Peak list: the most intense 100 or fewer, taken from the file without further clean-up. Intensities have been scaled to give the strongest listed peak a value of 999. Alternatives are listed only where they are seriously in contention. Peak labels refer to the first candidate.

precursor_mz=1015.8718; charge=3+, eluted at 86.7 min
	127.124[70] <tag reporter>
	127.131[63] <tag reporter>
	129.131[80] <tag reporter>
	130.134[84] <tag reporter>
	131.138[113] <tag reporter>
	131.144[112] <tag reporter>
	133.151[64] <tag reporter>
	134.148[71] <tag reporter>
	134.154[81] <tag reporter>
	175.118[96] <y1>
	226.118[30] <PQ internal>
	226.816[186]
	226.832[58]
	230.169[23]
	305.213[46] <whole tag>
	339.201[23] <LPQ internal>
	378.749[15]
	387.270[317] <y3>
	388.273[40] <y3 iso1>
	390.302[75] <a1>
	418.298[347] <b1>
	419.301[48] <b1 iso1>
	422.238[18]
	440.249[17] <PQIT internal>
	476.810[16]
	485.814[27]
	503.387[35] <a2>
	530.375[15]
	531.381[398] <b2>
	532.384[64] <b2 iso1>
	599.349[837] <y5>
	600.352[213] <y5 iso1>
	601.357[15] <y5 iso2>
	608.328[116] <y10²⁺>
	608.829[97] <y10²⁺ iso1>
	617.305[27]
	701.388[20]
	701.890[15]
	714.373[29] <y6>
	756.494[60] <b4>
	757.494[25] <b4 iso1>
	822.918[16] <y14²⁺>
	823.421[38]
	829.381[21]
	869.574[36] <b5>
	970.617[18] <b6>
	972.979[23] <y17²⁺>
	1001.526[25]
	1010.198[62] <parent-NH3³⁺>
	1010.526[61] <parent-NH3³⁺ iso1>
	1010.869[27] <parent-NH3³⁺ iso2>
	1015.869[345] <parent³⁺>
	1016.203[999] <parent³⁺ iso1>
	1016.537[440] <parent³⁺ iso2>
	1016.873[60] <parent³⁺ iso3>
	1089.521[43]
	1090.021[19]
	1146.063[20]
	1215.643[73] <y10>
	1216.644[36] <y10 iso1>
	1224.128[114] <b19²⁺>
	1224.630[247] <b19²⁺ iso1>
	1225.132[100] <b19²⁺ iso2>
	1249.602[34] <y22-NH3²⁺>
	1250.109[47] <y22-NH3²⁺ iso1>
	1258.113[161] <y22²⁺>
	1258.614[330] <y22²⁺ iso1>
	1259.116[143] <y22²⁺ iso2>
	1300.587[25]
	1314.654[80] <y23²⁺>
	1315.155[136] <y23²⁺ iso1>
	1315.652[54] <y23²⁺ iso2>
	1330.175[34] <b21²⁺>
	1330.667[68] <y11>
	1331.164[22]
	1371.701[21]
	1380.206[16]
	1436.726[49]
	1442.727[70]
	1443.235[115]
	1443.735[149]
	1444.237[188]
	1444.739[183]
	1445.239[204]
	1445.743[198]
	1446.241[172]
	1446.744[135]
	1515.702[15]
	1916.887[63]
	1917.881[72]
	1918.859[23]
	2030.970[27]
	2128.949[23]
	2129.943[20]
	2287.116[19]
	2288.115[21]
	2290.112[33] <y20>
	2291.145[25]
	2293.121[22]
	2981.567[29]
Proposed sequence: [+304.2071]-LLPQITMGNELSNDMLTRDPDVIR
How sure: secure
Modifications: a TMTpro tag on the N-terminus | Share of listed intensity explained: 75% | Protein: Serine aminopeptidase S33 domain-containing protein (Bd3128, Q6MIM6) | Location: 158-181 | Protein's organism: Bdellovibrio bacteriovorus | Neutral mass: 3044.594 Da | Residues the ladder does not order: P3-Q4, G8-E10, L11-N13, M15-R18, P20-D21, V22-I23

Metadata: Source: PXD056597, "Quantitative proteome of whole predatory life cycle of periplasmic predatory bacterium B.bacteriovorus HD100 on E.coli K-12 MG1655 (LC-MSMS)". The specimen is from Bdellovibrio bacteriovorus HD100. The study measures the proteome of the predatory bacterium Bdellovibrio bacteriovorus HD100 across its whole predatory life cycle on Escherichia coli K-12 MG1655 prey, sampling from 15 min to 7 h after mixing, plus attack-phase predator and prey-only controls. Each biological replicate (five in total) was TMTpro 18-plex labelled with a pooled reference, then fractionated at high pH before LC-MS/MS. Cell pellets boiled in SDS/DTT, SP3 cleanup, trypsin digestion, TMTpro 18-plex labelling with pooled reference, high-pH reversed-phase prefractionation into 9 pools, nano-LC C18 DDA on Orbitrap with HCD. Sample conditions: strain: HD100 and K-12 MG1655; material: cell pellet; genotype: wild type; medium: Ca/HEPES buffer. Digest: trypsin. Tandem mass spectra were obtained on Orbitrap Fusion Lumos.